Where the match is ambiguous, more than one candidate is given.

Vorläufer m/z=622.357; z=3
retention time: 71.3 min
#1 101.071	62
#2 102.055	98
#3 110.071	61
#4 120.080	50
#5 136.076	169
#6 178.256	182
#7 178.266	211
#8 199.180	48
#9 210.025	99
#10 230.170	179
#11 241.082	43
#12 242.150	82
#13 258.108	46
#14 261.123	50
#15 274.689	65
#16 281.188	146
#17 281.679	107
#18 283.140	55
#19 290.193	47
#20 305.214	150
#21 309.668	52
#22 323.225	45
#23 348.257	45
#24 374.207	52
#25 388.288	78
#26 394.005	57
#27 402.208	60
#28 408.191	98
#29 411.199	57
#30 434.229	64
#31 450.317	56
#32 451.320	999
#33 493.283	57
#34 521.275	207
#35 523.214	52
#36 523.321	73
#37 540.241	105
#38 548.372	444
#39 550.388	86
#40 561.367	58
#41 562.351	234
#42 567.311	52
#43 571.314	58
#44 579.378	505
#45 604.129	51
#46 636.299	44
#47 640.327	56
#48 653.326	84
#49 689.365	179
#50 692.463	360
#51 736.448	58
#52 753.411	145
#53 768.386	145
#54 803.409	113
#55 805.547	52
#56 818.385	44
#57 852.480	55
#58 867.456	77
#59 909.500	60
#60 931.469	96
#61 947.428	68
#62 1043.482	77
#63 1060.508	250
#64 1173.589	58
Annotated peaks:
* 451.320 = y1
* 579.378 = y2
* 692.463 = y3
* 1060.508 = b9
* 562.351 = y2-NH3
* 521.275 = b4
* 689.365 = b6
* 136.076 = immonium Y
* 305.214 = cleaved tag
* 803.409 = b7
* 281.679 = y2-NH3²⁺
* 540.241 = internal PANQE
* 102.055 = immonium E
* 408.191 = internal PYF
* 931.469 = b8
* 653.326 = internal PANQEI
* 242.150 = internal LQ
* 1043.482 = b9-NH3
* 101.071 = immonium Q
* 1173.589 = b10
* 561.367 = y2-H2O
* 493.283 = a4
* 411.199 = internal PANQ
* 283.140 = internal PAN
* 374.207 = b3
* 805.547 = y4
* 261.123 = internal PY
* 120.080 = immonium F
* 290.193 = y2²⁺
* 258.108 = internal QE
Call: IPYFPANQEILQK[TMTpro]
Reliability: confident, 98%
PTMs: a TMTpro tag on K13; Elemental formula: C82[13C]7H138N18[15N]2O23; Bonds covered: 9 of 12; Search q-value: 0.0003

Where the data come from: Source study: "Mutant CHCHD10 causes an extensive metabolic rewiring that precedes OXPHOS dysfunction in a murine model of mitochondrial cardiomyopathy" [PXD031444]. The sample was taken from Mus musculus. Protease for the digest: trypsin. The mass spectrometer used was Orbitrap Fusion Lumos, with HCD as the fragmentation method.